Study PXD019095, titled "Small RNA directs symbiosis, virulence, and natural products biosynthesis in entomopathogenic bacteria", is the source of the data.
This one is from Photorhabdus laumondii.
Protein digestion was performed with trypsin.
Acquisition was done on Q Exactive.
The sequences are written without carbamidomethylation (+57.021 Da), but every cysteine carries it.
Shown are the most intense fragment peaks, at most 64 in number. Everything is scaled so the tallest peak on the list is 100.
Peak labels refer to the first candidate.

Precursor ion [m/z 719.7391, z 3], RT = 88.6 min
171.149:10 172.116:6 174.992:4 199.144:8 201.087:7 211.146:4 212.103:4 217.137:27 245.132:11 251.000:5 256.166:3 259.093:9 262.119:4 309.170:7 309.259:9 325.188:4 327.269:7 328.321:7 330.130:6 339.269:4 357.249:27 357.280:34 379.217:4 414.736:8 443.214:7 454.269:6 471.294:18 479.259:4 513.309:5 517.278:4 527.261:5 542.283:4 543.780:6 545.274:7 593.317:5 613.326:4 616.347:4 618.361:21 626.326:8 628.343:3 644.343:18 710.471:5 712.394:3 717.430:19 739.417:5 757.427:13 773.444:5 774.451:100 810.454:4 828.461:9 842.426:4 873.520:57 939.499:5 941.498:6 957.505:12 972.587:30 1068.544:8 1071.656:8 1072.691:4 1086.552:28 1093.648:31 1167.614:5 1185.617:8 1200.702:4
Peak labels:
357.249  y3 +PLK
471.294  y4 +N
618.361  y5 +F
717.430  y6 +V
774.451  y7 +G
873.520  y8 +V
972.587  y9 +V
1071.656  y10 +V
1200.702  y11 +E
245.132  b2 +ML
545.274  b6
644.343  b7 +V
757.427  b8 +L
828.461  b9 +A
957.505  b10 +E
1086.552  b11 +E
1185.617  b12 +V
454.269  y4-NH3
379.217  y7-NH3^2+
527.261  b6-H2O
626.326  b7-H2O
739.417  b8-H2O
810.454  b9-H2O
939.499  b10-H2O
1068.544  b11-H2O
1167.614  b12-H2O
217.137  a2
517.278  a6
616.347  a7
171.149  internal VV-CO
199.144  internal VV
201.087  internal AE
211.146  internal PL
212.103  internal NP
256.166  internal VVG
259.093  internal EE
262.119  internal FN
325.188  internal NPL
330.130  internal AEE
443.214  internal LAEE
Peptide candidates:
1) MLGTAAVLAEEVVVGVFNPLK (prob. 99%)
Theoretical neutral mass: 2156.1915 Da; Precursor mass error: +1.8 ppm; Explained intensity: 75%; Cleavages seen: 14 of 20; Protein match: 4-hydroxyphenylacetate 3-monooxygenase (GPY51_19730, A0A6L9JS64); Protein positions: 185-205; Organism: Photorhabdus laumondii